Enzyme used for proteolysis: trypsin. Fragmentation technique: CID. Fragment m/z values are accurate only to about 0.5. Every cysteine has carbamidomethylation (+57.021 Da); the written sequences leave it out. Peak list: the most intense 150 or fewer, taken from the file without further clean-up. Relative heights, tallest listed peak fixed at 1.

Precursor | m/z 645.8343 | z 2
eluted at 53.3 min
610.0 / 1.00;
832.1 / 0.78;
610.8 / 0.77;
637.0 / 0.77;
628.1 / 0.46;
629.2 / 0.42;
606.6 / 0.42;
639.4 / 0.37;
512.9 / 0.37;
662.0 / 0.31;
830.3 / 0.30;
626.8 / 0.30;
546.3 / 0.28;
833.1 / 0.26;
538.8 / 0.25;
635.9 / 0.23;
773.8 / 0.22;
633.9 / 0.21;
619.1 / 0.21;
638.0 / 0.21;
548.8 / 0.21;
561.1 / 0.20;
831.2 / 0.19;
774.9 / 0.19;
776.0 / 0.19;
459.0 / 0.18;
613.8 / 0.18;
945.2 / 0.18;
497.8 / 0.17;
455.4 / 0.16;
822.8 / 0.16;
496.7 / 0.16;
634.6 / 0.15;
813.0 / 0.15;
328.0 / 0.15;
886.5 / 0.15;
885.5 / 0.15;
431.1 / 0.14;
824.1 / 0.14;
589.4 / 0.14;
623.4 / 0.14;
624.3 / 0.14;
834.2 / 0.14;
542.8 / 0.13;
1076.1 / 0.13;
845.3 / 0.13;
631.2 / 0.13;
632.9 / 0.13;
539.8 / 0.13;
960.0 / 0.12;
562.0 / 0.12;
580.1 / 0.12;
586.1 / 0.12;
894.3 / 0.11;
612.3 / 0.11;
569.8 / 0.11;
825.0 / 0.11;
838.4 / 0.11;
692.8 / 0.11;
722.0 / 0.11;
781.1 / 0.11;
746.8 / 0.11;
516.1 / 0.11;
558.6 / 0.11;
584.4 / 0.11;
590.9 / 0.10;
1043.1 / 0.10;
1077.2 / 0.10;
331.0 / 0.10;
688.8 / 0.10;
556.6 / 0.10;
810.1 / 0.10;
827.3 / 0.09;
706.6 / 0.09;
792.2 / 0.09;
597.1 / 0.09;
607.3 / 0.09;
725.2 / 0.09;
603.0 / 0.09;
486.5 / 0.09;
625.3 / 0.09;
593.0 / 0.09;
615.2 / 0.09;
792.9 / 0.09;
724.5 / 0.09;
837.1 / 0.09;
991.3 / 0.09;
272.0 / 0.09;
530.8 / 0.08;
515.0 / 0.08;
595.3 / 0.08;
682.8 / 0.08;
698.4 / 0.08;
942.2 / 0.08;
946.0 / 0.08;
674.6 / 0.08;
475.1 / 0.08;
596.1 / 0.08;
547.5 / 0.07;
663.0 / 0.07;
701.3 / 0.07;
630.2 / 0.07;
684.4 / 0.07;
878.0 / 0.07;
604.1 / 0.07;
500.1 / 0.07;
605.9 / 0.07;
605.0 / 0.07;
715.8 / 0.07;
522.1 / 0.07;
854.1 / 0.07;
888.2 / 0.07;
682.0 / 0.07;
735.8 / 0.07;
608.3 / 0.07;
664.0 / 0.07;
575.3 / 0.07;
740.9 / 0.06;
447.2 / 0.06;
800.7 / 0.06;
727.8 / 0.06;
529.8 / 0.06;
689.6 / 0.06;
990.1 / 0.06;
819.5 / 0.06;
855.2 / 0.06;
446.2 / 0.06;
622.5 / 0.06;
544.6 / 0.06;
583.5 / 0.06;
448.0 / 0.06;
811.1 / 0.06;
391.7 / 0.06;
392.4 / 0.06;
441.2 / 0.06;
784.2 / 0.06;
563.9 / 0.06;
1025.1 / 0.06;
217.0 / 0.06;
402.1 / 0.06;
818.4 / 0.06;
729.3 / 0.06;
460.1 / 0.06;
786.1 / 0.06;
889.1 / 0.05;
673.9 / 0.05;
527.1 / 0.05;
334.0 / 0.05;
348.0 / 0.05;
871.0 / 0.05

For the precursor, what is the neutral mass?
Taking the proton mass 1.00728 off the m/z and then multiplying by 2 gives 1289.654 Da.

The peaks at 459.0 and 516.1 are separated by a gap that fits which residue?
Here the gap is 57.1, a match for glycine (G) with its residue mass of 57.0.

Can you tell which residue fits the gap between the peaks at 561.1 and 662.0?
Peak-to-peak difference 100.9; matches threonine (T), residue mass 101.0.

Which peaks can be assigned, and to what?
[(331.0, "y3 +PSK"), (446.2, "y4 +D"), (561.1, "y5 +D"), (662.0, "y6 +T"), (832.1, "y8 +GL"), (945.2, "y9 +L"), (459.0, "b4"), (516.1, "b5 +G"), (328.0, "b3-H2O"), (942.2, "b9-H2O"), (637.0, "prec-H2O++"), (460.1, "b4 iso1"), (663.0, "y6 iso1"), (833.1, "y8 iso1"), (946.0, "y9 iso1")]

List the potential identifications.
{"LTMLGLTDDPSK": "very strong, 99%"}

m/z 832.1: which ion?
m/z 832.1 is due to y8, that is, the last 8 residues (GLTDDPSK), charge 1+.

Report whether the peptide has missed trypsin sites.
None were missed.

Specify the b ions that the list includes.
b4 and b5.

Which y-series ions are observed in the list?
y3, y4, y5, y6, y8 and y9.